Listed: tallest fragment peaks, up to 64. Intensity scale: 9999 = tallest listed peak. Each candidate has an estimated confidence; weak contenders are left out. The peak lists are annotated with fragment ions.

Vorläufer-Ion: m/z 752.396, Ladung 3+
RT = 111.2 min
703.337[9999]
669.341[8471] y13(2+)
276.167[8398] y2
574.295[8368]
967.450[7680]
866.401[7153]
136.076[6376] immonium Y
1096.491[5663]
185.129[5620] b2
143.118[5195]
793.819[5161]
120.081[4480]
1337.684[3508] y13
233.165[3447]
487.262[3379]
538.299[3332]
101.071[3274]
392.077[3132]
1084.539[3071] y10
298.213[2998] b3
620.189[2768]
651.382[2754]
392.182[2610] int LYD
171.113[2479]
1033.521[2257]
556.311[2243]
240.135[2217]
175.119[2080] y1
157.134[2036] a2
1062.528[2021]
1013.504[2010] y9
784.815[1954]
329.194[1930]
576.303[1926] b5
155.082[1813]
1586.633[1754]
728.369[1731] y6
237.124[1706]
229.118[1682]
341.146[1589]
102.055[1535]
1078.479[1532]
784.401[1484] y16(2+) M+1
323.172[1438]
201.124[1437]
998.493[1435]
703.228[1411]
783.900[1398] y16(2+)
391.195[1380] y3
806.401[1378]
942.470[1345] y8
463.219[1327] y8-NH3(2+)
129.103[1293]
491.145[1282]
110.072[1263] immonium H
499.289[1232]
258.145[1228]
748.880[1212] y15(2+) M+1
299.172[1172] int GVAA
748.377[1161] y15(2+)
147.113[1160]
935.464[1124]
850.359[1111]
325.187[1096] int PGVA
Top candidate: LALYDIAGTPGVAADVSHIN(deam)TR
Estimated probability: 99%
Other possibilities: none
Calculated monoisotopic mass: 2254.1594 Da | Bond coverage: 13 of 21 | Precursor neutral mass: 2254.166 Da | Order not fixed by the main ion series: L1-A2, Y4-D5, G8-T9, P10-V12, D15-V16, S17-I19

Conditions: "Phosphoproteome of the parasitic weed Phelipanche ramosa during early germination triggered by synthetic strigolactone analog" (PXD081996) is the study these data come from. The study examines protein phosphorylation changes in conditioned seeds of the root parasitic weed branched broomrape during early germination induced by the synthetic strigolactone analog rac-GR24. Conditioned seeds were treated with GR24 or water for 30 min and 6 h, and peptides before and after phosphopeptide enrichment were profiled. Only one run is deposited here. Proteolysis: trypsin. Instrument = Orbitrap Exploris 240; fragmentation = HCD.